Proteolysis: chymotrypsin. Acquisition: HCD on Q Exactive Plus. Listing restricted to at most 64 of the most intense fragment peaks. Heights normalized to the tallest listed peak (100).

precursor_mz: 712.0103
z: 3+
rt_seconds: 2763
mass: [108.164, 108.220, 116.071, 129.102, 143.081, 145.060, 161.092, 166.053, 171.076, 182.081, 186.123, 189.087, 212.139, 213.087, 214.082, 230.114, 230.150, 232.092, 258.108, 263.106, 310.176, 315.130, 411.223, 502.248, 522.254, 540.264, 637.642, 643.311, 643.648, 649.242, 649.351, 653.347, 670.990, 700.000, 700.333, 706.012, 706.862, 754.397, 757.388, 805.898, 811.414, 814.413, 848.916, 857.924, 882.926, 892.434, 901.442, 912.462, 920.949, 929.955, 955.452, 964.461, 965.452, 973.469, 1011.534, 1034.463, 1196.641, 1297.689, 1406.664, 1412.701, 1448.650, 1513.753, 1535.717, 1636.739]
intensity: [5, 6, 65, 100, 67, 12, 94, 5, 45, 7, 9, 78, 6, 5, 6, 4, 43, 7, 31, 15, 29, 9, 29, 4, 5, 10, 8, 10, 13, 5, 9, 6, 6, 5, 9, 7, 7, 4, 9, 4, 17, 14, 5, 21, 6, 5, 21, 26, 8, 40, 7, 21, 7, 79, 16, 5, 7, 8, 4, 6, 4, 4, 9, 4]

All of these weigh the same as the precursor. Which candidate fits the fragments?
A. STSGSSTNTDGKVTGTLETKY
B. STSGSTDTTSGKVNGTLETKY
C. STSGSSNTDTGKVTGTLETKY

C, peptide STSGSSNTDTGKVTGTLETKY. Matched ions (b and y): 18 for A, 12 for B and 21 for C.

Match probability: 0.99
Fragment ions: 145.060 internal SG, 161.092 a2+, 171.076 b2-H2O+, 182.081 y1+, 186.123 internal GK, 189.087 b2+, 212.139 internal TK-H2O, 214.082 internal SGS-H2O, 230.150 internal TK, 232.092 internal SGS, 258.108 b3-H2O+, 310.176 y2+, 315.130 b4-H2O+, 411.223 y3+, 522.254 y4-H2O+, 540.264 y4+, 649.351 y12++, 653.347 y5+, 706.012 precursor-H2O+++, 706.862 y13++, 754.397 y6+, 757.388 y14++, 805.898 y15-NH3++, 811.414 y7+, 814.413 y15++, 848.916 y16-H2O++, 857.924 y16++, 892.434 y17-H2O++, 901.442 y17++, 912.462 y8+, 920.949 y18-H2O++, 929.955 y18++, 964.461 y19-H2O++, 973.469 y19++, 1011.534 y9+, 1196.641 y11+, 1297.689 y12+, 1513.753 y14+